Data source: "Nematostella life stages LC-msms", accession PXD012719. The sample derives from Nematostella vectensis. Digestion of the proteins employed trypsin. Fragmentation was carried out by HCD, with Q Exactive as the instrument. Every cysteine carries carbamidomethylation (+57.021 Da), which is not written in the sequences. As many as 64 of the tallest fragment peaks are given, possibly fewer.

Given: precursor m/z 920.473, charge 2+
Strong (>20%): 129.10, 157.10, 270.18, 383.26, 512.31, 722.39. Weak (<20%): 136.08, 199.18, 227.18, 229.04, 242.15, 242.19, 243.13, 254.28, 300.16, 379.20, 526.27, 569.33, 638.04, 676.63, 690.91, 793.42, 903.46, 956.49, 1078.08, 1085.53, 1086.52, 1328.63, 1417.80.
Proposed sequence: [+43.0058]-LLLEGWEYAPVFTMK (prob. 90%)
PTMs: carbamylation on the N-terminus; Calculated mass: 1838.9277 Da; Explained intensity: 85%; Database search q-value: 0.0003; Species: Nematostella vectensis
Fragment matches:
| m/z | ion |
|---|---|
| 379.20 | y_3 |
| 526.27 | y_4 |
| 722.39 | y_6 |
| 793.42 | y_7 |
| 956.49 | y_8 |
| 1085.53 | y_9 |
| 1328.63 | y_11 |
| 157.10 | b_1 |
| 270.18 | b_2 |
| 383.26 | b_3 |
| 512.31 | b_4 |
| 569.33 | b_5 |
| 129.10 | a_1 |
| 242.19 | a_2 |
| 199.18 | LL-28 internal |
| 227.18 | LL internal |
| 243.13 | LE internal |
| 300.16 | LEG internal |
| 136.08 | immonium Y |
| 1086.52 | y_9+i |